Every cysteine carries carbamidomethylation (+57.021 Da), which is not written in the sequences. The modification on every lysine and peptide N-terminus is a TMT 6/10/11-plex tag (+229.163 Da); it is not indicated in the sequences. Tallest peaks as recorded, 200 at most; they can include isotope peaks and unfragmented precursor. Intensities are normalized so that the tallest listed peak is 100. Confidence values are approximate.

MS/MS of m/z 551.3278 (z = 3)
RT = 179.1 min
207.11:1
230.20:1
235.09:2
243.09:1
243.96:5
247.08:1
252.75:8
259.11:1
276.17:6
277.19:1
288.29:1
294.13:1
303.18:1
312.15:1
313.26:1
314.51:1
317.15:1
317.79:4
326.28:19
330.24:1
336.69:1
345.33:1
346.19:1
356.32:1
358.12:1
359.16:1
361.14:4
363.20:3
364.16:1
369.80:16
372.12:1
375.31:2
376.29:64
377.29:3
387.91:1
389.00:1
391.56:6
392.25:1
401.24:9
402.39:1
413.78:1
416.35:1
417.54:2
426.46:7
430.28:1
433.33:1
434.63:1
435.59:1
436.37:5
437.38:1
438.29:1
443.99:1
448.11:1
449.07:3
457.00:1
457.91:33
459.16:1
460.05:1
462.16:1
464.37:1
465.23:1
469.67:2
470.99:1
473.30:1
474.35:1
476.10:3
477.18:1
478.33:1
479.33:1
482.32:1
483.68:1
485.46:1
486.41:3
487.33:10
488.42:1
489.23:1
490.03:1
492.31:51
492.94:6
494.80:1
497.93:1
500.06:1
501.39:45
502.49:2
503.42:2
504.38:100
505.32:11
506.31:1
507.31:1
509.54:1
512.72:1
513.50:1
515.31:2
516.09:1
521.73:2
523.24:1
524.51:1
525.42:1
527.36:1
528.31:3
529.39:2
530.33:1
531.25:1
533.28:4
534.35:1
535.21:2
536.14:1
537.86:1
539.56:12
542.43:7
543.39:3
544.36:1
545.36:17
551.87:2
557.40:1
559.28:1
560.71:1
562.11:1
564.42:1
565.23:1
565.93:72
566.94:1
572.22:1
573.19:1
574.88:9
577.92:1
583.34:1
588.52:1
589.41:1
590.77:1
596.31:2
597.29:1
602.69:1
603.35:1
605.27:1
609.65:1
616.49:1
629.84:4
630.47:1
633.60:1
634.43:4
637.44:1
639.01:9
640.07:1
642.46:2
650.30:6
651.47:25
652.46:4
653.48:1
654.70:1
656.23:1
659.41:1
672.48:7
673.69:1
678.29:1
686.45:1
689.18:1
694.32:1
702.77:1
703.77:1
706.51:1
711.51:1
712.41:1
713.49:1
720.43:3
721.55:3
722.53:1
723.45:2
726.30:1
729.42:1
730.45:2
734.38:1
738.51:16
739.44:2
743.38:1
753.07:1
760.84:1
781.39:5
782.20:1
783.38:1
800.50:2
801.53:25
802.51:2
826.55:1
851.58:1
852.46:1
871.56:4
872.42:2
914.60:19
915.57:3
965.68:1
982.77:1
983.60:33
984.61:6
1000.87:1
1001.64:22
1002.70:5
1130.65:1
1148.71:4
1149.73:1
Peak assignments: 252.75 (y2++), 326.28 (y3++), 369.80 (y4++), 376.29 (y1+), 377.29 (y1+ isotope), 401.24 (b5++), 426.46 (y5++), 457.91 (b6++), 486.41 (y2-H2O+), 487.33 (y2-NH3+), 488.42 (y2-NH3+ isotope), 492.31 (b7-H2O++), 501.39 (b7++), 504.38 (y2+), 505.32 (y2+ isotope), 545.36 (p-H2O+++), 565.93 (b8-H2O++), 574.88 (b8++), 634.43 (y3-NH3+), 639.01 (b9++), 651.47 (y3+), 652.46 (y3+ isotope), 672.48 (b4+), 720.43 (y4-H2O+), 721.55 (y4-NH3+), 722.53 (y4-NH3+ isotope), 738.51 (y4+), 739.44 (y4+ isotope), 801.53 (b5+), 802.51 (b5+ isotope), 914.60 (b6+), 915.57 (b6+ isotope), 983.60 (b7-H2O+), 984.61 (b7-H2O+ isotope), 1001.64 (b7+), 1002.70 (b7+ isotope), 1148.71 (b8+), 1149.73 (b8+ isotope)
Peptide call: SLLEELSFQK (confidence 99%)
Modifications: only the fixed ones; Molecular formula: C70[13C]8H128N14[15N]2O22; Mass error: +1.1 ppm; Share of listed intensity explained: 75%; Protein match: Centriolin (CNTRL, Q7Z7A1); Precursor neutral mass: 1650.962 Da

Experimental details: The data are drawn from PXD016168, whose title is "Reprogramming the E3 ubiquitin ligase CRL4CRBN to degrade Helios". Material from Homo sapiens was analysed. Recorded for this sample: run type: fraction series; strain: Jurkat; material: cells; health: T-cell acute lymphoblastic leukemia cell line; time: 4 hours; tmt channels: vehicle (DMSO) x3, ALV1 1 µM, ALV2 1 µM; fraction: 23. The digest was prepared with trypsin. Instrument: Orbitrap Fusion Lumos, CID. The fragment scans are low resolution (about ±0.5 m/z).